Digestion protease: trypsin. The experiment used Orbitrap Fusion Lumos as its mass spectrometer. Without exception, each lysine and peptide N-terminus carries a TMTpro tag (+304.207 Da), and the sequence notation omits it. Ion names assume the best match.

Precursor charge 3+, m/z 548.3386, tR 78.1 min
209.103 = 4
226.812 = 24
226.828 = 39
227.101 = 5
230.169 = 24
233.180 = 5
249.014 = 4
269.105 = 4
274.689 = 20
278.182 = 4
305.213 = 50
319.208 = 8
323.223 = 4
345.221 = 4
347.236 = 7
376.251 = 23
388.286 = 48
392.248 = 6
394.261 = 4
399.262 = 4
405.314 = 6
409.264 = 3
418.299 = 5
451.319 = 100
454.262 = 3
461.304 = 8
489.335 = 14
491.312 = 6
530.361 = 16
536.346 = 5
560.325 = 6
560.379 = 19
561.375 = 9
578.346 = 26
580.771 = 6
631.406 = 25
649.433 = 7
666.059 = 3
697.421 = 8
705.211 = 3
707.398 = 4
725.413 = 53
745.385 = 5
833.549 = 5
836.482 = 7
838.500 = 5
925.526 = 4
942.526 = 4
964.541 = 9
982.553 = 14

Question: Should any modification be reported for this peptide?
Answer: The answer is no.

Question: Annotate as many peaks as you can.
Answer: 274.689 y2 2+; 305.213 whole tag; 392.248 b1; 451.319 y1; 491.312 b2; 530.361 y2-H2O; 578.346 b3; 697.421 a4; 707.398 b4-H2O; 725.413 b4; 838.500 b5; 925.526 b6; 964.541 b7-H2O; 982.553 b7

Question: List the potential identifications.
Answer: SVSFISGLPK - 99%

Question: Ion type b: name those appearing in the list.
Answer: b1, b2, b3, b4, b5, b6 and b7.